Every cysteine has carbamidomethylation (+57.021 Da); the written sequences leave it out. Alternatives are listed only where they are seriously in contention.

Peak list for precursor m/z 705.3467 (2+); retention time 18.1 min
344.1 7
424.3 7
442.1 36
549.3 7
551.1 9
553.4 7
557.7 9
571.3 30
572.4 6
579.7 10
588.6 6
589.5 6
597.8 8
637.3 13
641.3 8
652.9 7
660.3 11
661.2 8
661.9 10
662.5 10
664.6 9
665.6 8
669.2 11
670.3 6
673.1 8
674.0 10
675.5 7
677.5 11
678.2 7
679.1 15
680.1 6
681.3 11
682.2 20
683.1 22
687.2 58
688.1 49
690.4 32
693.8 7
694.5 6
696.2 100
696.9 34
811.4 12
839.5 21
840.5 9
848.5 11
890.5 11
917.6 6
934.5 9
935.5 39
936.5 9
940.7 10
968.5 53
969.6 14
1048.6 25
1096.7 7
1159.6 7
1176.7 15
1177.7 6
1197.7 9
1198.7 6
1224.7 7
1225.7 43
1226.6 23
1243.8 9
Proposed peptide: SQQLSR[+10.0083]EEQER[+10.0083]
Probability: 0.99
Modified residues: a heavy SILAC label on R6 and a heavy SILAC label on R11; Calculated monoisotopic mass: 1408.6810 Da; Bonds covered: 7 of 10; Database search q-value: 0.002; Organism: Staphylococcus aureus; Order not fixed by the main ion series: L4-E7
Assigned peaks: b3 344.1; y3-H2O 424.3; y3 442.1; y4-H2O 553.4; y4 571.3; y4 isotope 572.4; y9 2+ 597.8; y10-H2O 2+ 652.9; y10 2+ 661.9; precursor-H2O 2+ 696.2; b7 839.5; b7 isotope 840.5; y6-H2O 848.5; b8 968.5; b8 isotope 969.6; y8-H2O 1048.6; b9 1096.7; y9-H2O 1176.7; b10 1225.7; b10 isotope 1226.6

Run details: This one is from Staphylococcus aureus subsp. aureus str. Newman. Cleavage enzyme: trypsin. Dissociation method: CID. Low-resolution MS/MS; allow 0.5 m/z on fragment masses.